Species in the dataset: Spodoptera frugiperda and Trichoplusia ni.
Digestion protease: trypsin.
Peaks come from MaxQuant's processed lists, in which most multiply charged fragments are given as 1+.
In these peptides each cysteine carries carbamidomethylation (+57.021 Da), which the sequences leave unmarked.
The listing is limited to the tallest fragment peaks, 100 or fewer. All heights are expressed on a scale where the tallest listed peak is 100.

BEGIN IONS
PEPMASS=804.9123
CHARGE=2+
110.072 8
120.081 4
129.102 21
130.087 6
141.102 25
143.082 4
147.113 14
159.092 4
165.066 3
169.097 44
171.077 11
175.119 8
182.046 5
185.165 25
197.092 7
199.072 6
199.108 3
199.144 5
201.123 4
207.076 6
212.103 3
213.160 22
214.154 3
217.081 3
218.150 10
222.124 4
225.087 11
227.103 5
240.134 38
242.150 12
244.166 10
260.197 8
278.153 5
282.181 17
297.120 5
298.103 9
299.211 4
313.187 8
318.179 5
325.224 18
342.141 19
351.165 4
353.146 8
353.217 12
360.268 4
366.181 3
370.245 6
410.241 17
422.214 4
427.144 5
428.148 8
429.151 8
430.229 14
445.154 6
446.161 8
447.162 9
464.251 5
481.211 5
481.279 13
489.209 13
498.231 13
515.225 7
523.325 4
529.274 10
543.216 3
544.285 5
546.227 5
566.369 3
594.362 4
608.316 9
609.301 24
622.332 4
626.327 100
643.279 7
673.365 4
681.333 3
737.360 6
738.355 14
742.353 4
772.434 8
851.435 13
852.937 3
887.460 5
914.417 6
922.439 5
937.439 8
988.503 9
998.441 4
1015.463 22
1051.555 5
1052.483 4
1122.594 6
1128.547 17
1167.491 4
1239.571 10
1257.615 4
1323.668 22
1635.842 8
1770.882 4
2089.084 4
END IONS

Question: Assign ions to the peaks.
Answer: 147.113 = y1, 318.179 = y3, 529.274 = y5, 626.327 = y6, 914.417 = y8, 1015.463 = y9, 1128.547 = y10, 169.097 = b2, 240.134 = b3, 353.217 = b4, 481.279 = b5, 594.362 = b6, 129.102 = y1-H2O, 130.087 = y1-NH3, 609.301 = y6-NH3, 737.360 = y7-NH3, 998.441 = y9-NH3, 1239.571 = y11-NH3, 222.124 = b3-H2O, 464.251 = b5-NH3, 141.102 = a2, 325.224 = a4, 566.369 = a6, 282.181 = int(PAL), 313.187 = int(ALQ), 410.241 = int(PALQ), 523.325 = int(PALQI)

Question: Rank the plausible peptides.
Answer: APALQITCQPPNGNK
How sure: confident

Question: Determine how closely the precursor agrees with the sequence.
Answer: That is an error of +0.7 ppm, since the calculated m/z is 804.9118.

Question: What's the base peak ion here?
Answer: The m/z 626.327 peak is y6, meaning the last 6 residues (PPNGNK), charge 1+.

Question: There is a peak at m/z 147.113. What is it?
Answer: For m/z 147.113, the assignment is y1: the last residue (K), charge 1+.

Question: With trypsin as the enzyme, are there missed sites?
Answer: None were missed.